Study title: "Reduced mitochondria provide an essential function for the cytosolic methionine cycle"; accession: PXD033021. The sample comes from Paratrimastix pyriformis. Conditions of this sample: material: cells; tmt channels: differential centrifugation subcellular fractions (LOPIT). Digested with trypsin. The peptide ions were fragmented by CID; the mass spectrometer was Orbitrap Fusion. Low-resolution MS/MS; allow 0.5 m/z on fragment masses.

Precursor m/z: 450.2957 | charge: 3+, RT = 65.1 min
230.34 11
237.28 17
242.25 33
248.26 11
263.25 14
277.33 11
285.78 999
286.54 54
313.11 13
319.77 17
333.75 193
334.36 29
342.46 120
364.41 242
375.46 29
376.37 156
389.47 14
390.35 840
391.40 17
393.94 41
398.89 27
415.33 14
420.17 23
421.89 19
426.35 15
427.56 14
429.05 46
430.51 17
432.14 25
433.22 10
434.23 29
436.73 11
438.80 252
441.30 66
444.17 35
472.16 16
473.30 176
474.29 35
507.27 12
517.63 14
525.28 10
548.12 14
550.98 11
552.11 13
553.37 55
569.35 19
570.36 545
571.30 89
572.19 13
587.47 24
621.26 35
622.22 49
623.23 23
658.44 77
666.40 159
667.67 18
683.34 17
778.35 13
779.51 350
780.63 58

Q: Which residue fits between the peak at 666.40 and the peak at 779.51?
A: The residue mass of leucine or isoleucine (L/I) is 113.08, which matches the gap of 113.11.

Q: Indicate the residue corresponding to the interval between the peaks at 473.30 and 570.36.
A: The distance between the peaks is 97.06, which fits the residue mass of proline (P), 97.05.

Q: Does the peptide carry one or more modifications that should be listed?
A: Yes, specifically a TMT 6/10/11-plex tag on the N-terminus and a TMT 6/10/11-plex tag on K8.

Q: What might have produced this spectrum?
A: [+229.1629]-HSVILPPK[+229.1629], confident

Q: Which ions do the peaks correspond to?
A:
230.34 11 unassigned
237.28 17 unassigned
242.25 33 unassigned
248.26 11 unassigned
263.25 14 unassigned
277.33 11 unassigned
285.78 999 y3++
286.54 54 unassigned
313.11 13 unassigned
319.77 17 unassigned
333.75 193 b4++
334.36 29 unassigned
342.46 120 y4++
364.41 242 unassigned
375.46 29 unassigned
376.37 156 y1
389.47 14 unassigned
390.35 840 b5++
391.40 17 unassigned
393.94 41 unassigned
398.89 27 y5++
415.33 14 unassigned
420.17 23 unassigned
421.89 19 unassigned
426.35 15 unassigned
427.56 14 unassigned
429.05 46 unassigned
430.51 17 unassigned
432.14 25 unassigned
433.22 10 unassigned
434.23 29 unassigned
436.73 11 unassigned
438.80 252 b6++
441.30 66 unassigned
444.17 35 unassigned
472.16 16 unassigned
473.30 176 y2
474.29 35 y2 13C
507.27 12 unassigned
517.63 14 unassigned
525.28 10 unassigned
548.12 14 unassigned
550.98 11 unassigned
552.11 13 unassigned
553.37 55 unassigned
569.35 19 unassigned
570.36 545 y3
571.30 89 y3 13C
572.19 13 unassigned
587.47 24 unassigned
621.26 35 unassigned
622.22 49 unassigned
623.23 23 unassigned
658.44 77 unassigned
666.40 159 b4
667.67 18 unassigned
683.34 17 unassigned
778.35 13 unassigned
779.51 350 b5
780.63 58 b5 13C

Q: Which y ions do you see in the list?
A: y1, y2, y3, y4 and y5.